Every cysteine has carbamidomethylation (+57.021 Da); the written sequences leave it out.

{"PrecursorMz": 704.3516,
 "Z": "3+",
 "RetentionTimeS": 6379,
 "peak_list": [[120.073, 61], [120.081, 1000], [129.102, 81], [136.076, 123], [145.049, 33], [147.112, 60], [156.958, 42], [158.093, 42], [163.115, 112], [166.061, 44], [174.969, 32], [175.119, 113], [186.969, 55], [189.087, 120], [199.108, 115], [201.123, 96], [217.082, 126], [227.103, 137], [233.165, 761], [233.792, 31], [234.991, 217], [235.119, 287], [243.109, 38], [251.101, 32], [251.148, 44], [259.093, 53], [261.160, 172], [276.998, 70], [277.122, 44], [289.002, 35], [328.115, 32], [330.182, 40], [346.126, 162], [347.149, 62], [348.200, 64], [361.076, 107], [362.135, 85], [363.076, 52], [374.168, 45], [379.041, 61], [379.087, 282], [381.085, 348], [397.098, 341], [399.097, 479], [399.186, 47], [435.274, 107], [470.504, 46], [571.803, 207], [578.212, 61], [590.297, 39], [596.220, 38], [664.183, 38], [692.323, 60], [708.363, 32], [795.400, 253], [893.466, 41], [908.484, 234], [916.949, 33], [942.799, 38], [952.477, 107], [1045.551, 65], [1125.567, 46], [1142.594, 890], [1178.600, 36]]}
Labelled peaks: 120.081 imm. F, 136.076 imm. Y, 158.093 y1-NH3, 175.119 y1, 189.087 internal ST, 201.123 internal IS, 217.082 internal SE, 233.165 a2, 235.119 internal PH, 251.101 internal YS, 251.148 internal HI, 259.093 internal EE, 261.160 b2, 328.115 internal SEE-H2O, 330.182 b3-H2O, 346.126 internal SEE, 435.274 y3, 571.803 y10++, 590.297 y5-NH3, 708.363 y6, 795.400 y7, 908.484 y8, 916.949 y16-H2O++, 1045.551 y9, 1125.567 y10-NH3, 1142.594 y10
Proposed peptide: FISEEYSIPHISTGDIFR
Probability correct: 0.90
Other contenders: none found
Mods: none; Chemical formula: C97H143N23O30; Calculated monoisotopic mass: 2110.0371 Da; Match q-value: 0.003; Residues the ladder does not order: F1-I2, S3-I8, T13-D15, I16-F17

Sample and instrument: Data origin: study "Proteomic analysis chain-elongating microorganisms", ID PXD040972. The sample: organism: Clostridium kluyveri-dominated enrichment culture; material: cell pellet; medium: mineral medium. The proteins were cleaved with trypsin. Fragmentation was carried out by HCD, with Q Exactive as the instrument.